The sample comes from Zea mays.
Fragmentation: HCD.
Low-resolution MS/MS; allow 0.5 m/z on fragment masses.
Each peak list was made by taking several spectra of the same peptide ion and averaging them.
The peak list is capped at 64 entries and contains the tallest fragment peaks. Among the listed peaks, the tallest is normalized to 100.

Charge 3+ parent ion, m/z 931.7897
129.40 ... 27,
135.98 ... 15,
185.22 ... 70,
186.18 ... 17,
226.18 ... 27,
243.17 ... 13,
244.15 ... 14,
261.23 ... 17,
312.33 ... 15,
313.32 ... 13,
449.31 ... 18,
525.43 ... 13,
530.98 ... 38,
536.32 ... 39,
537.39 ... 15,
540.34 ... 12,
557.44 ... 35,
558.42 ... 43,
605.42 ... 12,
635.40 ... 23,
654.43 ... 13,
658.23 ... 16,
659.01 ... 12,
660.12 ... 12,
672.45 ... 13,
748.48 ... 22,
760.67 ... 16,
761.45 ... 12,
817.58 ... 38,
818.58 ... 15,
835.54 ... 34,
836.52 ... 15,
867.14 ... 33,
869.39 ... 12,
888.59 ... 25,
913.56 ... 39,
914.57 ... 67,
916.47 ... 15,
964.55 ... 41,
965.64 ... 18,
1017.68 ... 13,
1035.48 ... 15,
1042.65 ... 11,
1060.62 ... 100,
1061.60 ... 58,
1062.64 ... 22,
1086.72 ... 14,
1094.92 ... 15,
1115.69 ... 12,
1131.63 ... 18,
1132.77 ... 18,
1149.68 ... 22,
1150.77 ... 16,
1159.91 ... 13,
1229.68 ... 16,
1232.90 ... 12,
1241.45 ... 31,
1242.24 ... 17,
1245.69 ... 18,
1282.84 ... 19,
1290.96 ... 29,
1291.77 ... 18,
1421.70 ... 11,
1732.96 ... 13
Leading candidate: VIVYEGRPSIDC[+57.0215]SANAPQ[+0.9840]SLVSGMNK (65%) or VIVYEGRPSIDC[+57.0215]SAN[+0.9840]APQSLVSGMNK (35%)
Same sequence; the site is what is uncertain.
Labelled peaks (top candidate): y2+ +NK at 261.23 | y4+ +GM at 449.31 | y5+ +S at 536.32 | y6+ +V at 635.40 | y7+ +L at 748.48 | y8+ +S at 835.54 | y9+ +Q[+0.9840] at 964.55 | y10+ +P at 1061.60 | y11+ +A at 1132.77 | y23++ at 1241.45 | b3+ +VIV at 312.33 | b7+ at 817.58 | b8+ +P at 914.57 | b11+ +SID at 1229.68 | b16+ at 1732.96 | b16++ at 867.14 | y2-H2O+ at 243.17 | y2-NH3+ at 244.15 | y11-NH3+ at 1115.69 | a2+ at 185.22 | a10+ or y21-H2O++ at 1086.72 | y5+ M+1 at 537.39 | b7+ M+1 at 818.58 | y8+ M+1 at 836.52 | y9+ M+1 at 965.64 | y10+ M+1 at 1062.64